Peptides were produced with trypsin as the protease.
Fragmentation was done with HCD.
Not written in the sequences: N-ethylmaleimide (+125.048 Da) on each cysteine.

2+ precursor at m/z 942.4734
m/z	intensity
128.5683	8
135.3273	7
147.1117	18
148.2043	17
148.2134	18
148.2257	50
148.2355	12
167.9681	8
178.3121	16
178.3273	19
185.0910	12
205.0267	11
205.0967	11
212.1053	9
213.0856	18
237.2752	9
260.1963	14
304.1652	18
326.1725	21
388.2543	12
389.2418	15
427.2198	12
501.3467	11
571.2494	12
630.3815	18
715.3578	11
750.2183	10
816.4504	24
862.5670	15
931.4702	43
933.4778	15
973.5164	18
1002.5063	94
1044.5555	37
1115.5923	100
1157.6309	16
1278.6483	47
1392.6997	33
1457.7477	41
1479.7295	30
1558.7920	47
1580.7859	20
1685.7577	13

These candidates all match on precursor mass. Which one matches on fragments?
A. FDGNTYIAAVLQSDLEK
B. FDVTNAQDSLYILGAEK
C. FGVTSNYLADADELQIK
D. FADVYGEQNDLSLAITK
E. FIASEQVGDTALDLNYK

Answer: C, FGVTSNYLADADELQIK. b and y ion matches: 2 for A, 2 for B, 14 for C, 1 for D and 1 for E.

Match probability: 99%
Assigned peaks: 147.1117 -> y1; 260.1963 -> y2; 388.2543 -> y3; 630.3815 -> y5; 816.4504 -> y7; 931.4702 -> y8; 1002.5063 -> y9; 1115.5923 -> y10; 1278.6483 -> y11; 1392.6997 -> y12; 1479.7295 -> y13; 1580.7859 -> y14; 205.0967 -> b2; 304.1652 -> b3